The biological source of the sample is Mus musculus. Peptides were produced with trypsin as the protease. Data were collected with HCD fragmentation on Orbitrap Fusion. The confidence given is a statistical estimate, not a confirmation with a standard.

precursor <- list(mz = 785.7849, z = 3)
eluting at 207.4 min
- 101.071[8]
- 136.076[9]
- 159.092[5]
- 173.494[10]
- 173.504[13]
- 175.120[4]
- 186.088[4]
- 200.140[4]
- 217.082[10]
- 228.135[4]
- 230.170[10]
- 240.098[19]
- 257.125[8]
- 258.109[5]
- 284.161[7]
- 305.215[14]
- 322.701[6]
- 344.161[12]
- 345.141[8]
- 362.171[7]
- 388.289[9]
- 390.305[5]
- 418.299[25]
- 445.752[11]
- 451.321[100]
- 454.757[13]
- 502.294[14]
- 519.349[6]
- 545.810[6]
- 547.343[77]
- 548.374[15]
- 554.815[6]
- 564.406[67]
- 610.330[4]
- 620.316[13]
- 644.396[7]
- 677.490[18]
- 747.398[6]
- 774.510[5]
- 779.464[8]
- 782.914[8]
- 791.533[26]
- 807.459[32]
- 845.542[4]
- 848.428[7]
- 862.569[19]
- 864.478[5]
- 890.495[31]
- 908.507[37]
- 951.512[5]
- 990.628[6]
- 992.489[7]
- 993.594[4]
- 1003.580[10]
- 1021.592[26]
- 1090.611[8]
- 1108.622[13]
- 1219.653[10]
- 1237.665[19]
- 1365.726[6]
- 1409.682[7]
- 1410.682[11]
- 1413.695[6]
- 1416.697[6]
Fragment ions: 451.32 = y1 | 564.41 = y2 | 677.49 = y3 | 791.53 = y4 | 862.57 = y5 | 990.63 = y6 | 418.30 = b1 | 547.34 = b2 | 644.40 = b3 | 807.46 = b4 | 908.51 = b5 | 1021.59 = b6 | 1108.62 = b7 | 1237.67 = b8 | 1365.73 = b9 | 774.51 = y4-NH3 | 845.54 = y5-NH3 | 890.50 = b5-H2O | 1003.58 = b6-H2O | 1090.61 = b7-H2O | 1219.65 = b8-H2O | 390.31 = a1 | 519.35 = a2 | 779.46 = a4 | 993.59 = a6 | 186.09 = int AN | 200.14 = int NL-CO | 217.08 = int SE | 228.14 = int NL | 240.10 = int EQ-H2O | 257.13 = int QQ | 258.11 = int EQ | 344.16 = int PYT-H2O | 345.14 = int SEQ | 362.17 = int PYT | 101.07 = immonium Q | 136.08 = immonium Y | 305.22 = intact tag
Peptide candidates:
#1 (+304.21)-LEPYTLSEQQANLIK(+304.21) [high]
Formula: C94[13C]14H177N21[15N]4O32; Calculated mass: 2354.3343 Da; Error: -0.6 ppm; Protein match: E3 ubiquitin-protein ligase UHRF1 (Uhrf1, Q8VDF2); Protein positions: 665-679; Organism: Mus musculus; Residues the ladder does not order: none